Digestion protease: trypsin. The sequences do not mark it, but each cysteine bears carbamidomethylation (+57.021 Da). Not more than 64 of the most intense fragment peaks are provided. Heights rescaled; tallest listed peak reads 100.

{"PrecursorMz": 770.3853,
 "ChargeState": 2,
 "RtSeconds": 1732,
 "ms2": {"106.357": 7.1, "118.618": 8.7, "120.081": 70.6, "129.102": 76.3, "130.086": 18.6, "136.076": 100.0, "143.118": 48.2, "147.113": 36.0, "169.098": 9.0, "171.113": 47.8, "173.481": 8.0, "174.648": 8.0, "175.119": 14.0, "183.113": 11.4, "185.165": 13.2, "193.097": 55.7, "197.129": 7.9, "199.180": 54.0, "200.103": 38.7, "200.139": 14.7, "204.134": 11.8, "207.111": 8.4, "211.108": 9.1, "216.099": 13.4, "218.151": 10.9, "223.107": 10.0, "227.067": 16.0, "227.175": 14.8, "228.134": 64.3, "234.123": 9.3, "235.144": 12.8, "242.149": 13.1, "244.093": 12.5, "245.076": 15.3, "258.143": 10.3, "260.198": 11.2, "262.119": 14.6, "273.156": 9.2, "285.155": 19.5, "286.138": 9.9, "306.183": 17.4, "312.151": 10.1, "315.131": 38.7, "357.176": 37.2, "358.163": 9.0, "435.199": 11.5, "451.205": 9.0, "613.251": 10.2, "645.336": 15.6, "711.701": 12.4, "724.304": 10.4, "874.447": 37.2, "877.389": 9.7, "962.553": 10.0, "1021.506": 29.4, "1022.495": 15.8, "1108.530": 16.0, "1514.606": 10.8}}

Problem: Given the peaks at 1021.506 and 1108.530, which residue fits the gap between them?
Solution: A difference of 87.024 is observed; it matches serine (S), residue mass 87.032.

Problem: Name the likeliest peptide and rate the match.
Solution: GINFSFTQPIEMR 0.99

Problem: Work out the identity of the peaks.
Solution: 120.081 is immonium F; 143.118 is a2; 171.113 is b2; 874.447 is y7; 1021.506 is y8; 285.155 is b3; 1108.530 is y9; 645.336 is y5; 175.119 is y1; 435.199 is y3

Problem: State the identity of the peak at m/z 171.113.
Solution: You are looking at b2 at m/z 171.113, which corresponds to the first 2 residues (GI), charge 1+.

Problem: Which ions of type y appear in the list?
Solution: y1, y3, y5, y7, y8 and y9.

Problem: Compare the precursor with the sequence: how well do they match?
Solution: Theory gives m/z 770.3849; the error is then +0.6 ppm.

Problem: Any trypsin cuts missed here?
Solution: Missed sites: 0.